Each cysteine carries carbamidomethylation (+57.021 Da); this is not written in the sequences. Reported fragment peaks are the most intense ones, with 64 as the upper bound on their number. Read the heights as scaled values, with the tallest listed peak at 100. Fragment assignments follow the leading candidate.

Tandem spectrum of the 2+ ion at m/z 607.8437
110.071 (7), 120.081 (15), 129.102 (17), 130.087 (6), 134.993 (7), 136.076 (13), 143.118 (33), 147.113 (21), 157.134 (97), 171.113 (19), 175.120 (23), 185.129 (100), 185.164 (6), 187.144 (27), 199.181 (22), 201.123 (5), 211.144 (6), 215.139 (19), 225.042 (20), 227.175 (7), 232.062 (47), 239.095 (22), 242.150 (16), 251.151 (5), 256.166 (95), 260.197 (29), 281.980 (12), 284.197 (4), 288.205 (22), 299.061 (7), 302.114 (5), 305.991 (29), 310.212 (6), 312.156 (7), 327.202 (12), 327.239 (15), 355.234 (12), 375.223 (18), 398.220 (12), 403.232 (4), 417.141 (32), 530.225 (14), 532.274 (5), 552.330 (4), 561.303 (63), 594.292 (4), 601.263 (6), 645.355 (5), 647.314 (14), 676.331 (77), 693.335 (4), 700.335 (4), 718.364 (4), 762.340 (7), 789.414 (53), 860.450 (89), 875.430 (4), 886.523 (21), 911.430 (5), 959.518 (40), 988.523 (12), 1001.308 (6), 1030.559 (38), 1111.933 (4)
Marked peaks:
mz,ion
147.11,y1 +K
260.20,y2 +I
375.22,y3 +D
561.30,y4 +W
676.33,y5 +N(deam)
789.41,y6 +L
860.45,y7 +A
959.52,y8 +V
1030.56,y9 +A
185.13,b2 +AL
256.17,b3 +A
355.23,b4 +V
129.10,y1-H2O
130.09,y1-NH3
157.13,a2
327.24,a4
143.12,int AV-CO
171.11,int AV
242.15,int AVA
284.20,int LAV
302.11,int N(deam)W
417.14,int N(deam)WD
530.23,int LN(deam)WD
Leading candidate: ALAVALN(deam)WDIK [very high]
Mods: deamidation on N7; Calculated monoisotopic mass: 1213.6707 Da; Precursor error: +1.8 ppm; Backbone bonds with an ion: 9 of 10; From protein: DNA fragmentation factor subunit alpha (DFFA, O00273); Location: 270-280; Order taken from the database: A1-L2

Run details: In terms of species, the sample is from Homo sapiens. The peptides come from proteins digested with trypsin. How were the ions fragmented? By HCD.